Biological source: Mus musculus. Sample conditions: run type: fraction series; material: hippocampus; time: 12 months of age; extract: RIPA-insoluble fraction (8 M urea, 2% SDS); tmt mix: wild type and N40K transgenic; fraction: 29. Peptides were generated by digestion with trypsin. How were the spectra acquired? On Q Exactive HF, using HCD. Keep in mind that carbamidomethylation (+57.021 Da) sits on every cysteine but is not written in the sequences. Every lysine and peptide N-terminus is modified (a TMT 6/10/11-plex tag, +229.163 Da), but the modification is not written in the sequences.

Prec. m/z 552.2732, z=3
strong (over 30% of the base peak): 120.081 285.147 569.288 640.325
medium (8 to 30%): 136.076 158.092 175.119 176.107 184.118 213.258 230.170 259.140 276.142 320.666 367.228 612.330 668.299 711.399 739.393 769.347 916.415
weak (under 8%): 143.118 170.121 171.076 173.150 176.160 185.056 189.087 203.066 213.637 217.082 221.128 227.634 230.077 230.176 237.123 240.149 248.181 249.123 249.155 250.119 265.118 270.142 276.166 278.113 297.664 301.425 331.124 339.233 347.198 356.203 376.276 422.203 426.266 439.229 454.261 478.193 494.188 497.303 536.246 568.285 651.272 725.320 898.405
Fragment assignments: y1 = 175.12 | y2 = 276.17 | y3 = 439.23 | y5 = 668.30 | y6 = 769.35 | y7 = 916.42 | b1 = 367.23 | b1(2+) = 184.12 | b2 = 454.26 | b2(2+) = 227.63 | b3 = 569.29 | b3(2+) = 285.15 | b4 = 640.33 | b4(2+) = 320.67 | b5 = 739.39 | y1-NH3 = 158.09 | y2-NH3 = 259.14 | y3-NH3 = 422.20 | y4-NH3 = 536.25 | y5-NH3 = 651.27 | y7-H2O = 898.41 | b3-H2O(2+) = 276.14 | a1 = 339.23 | a2 = 426.27 | a4 = 612.33 | a5 = 711.40 | int SD-H2O = 185.06 | int TD-CO = 189.09 | int SD = 203.07 | int TD = 217.08 | int FT-CO = 221.13 | int DN = 230.08 | int YT-CO = 237.12 | int FT = 249.12 | int NY-CO = 250.12 | int YT = 265.12 | int NY = 278.11 | int TDN = 331.12 | int FTDN = 478.19 | int TDNY = 494.19 | imm. F = 120.08 | imm. Y = 136.08 | intact tag = 230.17
Peptide matches:
1) HSDAVFTDNYTR: 99%
PTMs: only the fixed ones | Calculated monoisotopic mass: 1653.7950 Da | Error: +1.7 ppm | Bond coverage: 10 of 11 | Source protein: VIP peptides (Vip, P32648) | Residues: 125-136 | Taxon: Mus musculus